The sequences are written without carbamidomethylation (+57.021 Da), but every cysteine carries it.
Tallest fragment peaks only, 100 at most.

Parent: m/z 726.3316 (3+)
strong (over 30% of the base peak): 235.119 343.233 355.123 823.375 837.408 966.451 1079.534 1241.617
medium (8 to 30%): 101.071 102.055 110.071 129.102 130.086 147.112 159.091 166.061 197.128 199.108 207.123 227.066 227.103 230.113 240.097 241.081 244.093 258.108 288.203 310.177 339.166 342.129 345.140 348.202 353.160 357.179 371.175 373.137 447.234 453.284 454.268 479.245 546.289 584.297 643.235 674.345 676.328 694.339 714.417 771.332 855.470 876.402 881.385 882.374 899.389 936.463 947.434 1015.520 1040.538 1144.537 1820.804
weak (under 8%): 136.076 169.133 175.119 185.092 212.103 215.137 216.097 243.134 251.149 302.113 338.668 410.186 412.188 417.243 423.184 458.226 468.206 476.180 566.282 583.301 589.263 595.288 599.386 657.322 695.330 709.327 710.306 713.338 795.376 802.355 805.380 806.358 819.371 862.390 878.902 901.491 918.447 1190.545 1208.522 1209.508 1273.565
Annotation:
101.071 → a1
102.055 → Imm-E
110.071 → Imm-H
129.102 → y1-H2O
130.086 → y1-NH3
136.076 → Imm-Y
147.112 → y1
159.091 → Imm-W
230.113 → a2
240.097 → b2-H2O
241.081 → b2-NH3
258.108 → b2
310.177 → y2
339.166 → b3-H2O
353.160 → internal-PSW-H2O
357.179 → b3
371.175 → internal-PSW
447.234 → y3
566.282 → y4-H2O
584.297 → y4
695.330 → y5-H2O
709.327 → b6-H2O
710.306 → b6-NH3
713.338 → y5
862.390 → y13 2+
876.402 → y6
947.434 → y7
1208.522 → y9
1273.565 → y10-CH4SO
1820.804 → y14
Top hit: QEVPSWLENM[+15.9949]AYEHHYK
Match probability: 0.99
PTMs: oxidation on M10 | Elemental formula: C98H137N25O30S | Calculated mass: 2175.9684 Da | Precursor mass error: +2.1 ppm | Matched intensity: 25% | Bonds covered: 11 of 16 | Precursor neutral mass: 2175.973 Da

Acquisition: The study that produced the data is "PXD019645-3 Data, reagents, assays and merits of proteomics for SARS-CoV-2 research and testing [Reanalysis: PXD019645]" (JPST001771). Recorded for this sample: material: cells. Digestion: trypsin. Tandem mass spectra were obtained on Orbitrap Fusion Lumos.